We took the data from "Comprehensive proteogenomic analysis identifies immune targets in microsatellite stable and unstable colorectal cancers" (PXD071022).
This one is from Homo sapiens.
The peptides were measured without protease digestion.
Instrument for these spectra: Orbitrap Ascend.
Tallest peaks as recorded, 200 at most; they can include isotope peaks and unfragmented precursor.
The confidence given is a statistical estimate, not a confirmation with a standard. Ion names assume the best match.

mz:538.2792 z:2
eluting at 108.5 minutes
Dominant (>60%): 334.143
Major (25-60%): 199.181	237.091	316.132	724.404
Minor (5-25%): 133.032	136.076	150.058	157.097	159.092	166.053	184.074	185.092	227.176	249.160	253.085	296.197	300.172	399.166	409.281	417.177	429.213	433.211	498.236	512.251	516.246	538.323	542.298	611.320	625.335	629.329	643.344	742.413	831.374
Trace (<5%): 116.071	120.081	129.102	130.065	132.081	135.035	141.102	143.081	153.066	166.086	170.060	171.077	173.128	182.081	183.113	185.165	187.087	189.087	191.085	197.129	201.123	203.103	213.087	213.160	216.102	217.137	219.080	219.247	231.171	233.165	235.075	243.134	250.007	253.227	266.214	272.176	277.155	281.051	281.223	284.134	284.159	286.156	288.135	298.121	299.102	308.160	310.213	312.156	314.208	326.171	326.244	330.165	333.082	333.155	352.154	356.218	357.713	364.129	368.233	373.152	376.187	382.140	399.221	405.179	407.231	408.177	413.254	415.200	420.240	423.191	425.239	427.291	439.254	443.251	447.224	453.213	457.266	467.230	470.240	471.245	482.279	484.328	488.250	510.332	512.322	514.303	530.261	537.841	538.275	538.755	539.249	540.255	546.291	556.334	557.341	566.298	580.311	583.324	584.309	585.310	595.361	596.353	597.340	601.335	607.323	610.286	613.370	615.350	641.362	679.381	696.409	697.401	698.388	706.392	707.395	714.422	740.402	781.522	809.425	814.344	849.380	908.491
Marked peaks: 150.058 [y1], 237.091 [y2], 334.143 [y3], 433.211 [y4], 849.380 [y7], 227.176 [b2], 413.254 [b3], 542.298 [b4], 643.344 [b5], 742.413 [b6], 219.080 [y2-H2O], 316.132 [y3-H2O], 415.200 [y4-H2O], 516.246 [y5-H2O], 831.374 [y7-H2O], 625.335 [b5-H2O], 724.404 [b6-H2O], 908.491 [b8-H2O], 199.181 [a2], 514.303 [a4], 615.350 [a5], 714.422 [a6], 538.275 [p^2], 157.097 [int PS-CO], 173.128 [int TV-CO], 183.113 [int TV-H2O], 185.092 [int PS], 197.129 [int VP], 201.123 [int TV], 272.176 [int LW-CO], 284.159 [int VPS], 300.172 [int LW], 312.156 [int ETV-H2O], 330.165 [int ETV], 399.166 [int WET-H2O], 417.177 [int WET], 429.213 [int LWE], 530.261 [int LWET], 159.092 [imm(W)]
Likeliest peptide: ILWETVPSM (0.99)
PTMs: none
Formula: C50H78N10O14S
Theoretical neutral mass: 1074.5420 Da
Explained intensity: 61%
Backbone bonds with an ion: 7 of 8
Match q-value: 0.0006
Protein: Fibronectin type III domain-containing protein 3B (FNDC3B, Q53EP0)
Taxon: Homo sapiens
Neutral mass: 1074.544 Da